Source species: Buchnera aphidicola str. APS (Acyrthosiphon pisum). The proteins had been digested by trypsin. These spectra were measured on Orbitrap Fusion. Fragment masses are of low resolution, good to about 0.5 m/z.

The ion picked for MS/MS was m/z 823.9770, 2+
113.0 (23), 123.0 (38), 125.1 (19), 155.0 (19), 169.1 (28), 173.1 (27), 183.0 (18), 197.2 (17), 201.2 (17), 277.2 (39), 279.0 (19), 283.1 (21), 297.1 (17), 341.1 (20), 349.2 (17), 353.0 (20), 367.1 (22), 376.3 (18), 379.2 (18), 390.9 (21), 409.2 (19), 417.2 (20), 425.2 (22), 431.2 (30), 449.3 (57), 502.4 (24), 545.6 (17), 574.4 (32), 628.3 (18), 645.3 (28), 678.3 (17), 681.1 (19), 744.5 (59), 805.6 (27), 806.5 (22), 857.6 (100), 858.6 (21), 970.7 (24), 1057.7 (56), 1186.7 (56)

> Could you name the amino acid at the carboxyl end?
Arginine, i.e. R.

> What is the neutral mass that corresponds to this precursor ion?
The value is 1645.939 Da, the product of (m/z − 1.00728) and 2.

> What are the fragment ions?
574.4 y5 | 645.3 y6 | 744.5 y7 | 857.6 y8 | 970.7 y9 | 1057.7 y10 | 1186.7 y11 | 201.2 b2 | 628.3 y6-NH3 | 173.1 a2 | 858.6 y8 13C

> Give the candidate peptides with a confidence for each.
LSLFESIIVASQAIR
Confidence: firm, 99%
Next best: none